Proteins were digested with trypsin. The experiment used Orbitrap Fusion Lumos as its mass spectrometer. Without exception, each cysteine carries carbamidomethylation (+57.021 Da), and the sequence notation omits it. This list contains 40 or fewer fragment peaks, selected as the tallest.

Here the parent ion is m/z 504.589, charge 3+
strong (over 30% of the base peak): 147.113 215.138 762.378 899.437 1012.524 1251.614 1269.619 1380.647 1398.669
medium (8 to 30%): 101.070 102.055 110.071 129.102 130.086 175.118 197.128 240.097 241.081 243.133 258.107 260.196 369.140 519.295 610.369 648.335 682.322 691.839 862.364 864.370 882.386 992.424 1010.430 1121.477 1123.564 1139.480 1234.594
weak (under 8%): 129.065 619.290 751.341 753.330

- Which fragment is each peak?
  147.113 = y1, 260.196 = y2, 519.295 = y4, 648.335 = y5, 762.378 = y6, 899.437 = y7, 1012.524 = y8, 1269.619 = y10, 1398.669 = y11, 243.133 = b2, 129.102 = y1-H2O, 130.086 = y1-NH3, 1251.614 = y10-H2O, 1380.647 = y11-H2O, 215.138 = a2, 240.097 = int. EQ-H2O, 258.107 = int. EQ, 101.070 = imm(Q), 102.055 = imm(E), 110.071 = imm(H)

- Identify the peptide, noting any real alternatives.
  LEEQLHNEMQLK, probability 99%

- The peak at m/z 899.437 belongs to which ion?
  The ion observed at m/z 899.437 is y7. It represents the last 7 residues (HNEMQLK), charge 1+.